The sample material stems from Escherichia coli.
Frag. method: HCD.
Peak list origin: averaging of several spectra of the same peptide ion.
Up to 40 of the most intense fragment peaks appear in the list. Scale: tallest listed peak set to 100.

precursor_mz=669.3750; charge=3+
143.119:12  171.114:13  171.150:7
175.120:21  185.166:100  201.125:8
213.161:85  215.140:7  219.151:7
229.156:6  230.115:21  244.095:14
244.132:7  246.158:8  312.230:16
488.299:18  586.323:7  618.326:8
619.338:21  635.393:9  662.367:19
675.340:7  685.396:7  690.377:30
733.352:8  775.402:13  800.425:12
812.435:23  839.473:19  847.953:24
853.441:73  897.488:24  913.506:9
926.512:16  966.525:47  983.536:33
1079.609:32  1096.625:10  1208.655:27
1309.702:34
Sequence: IVVAGGSLTELIYAMGAGKR
Match probability: 99%
Close rivals: none close
Modified residues: none | Chemical formula: C89H152N24O26S | Theoretical neutral mass: 2005.1030 Da | Share of listed intensity explained: 71% | Cleavages seen: 12 of 19 | Residues the ladder does not order: I1-V2, G5-L8, G16-K19
Peak annotations:
185.17: a2
213.16: b2
853.44: y8
966.53: y9
1309.70: y12
1079.61: y10
690.38: y7
1208.66: y11
847.95: y17^2
897.49: y18^2
812.44: y16^2
175.12: y1
619.34: y6
488.30: y5
312.23: b3
171.11: VA internal
143.12: VA-28 internal
201.13: SL internal
215.14: LT internal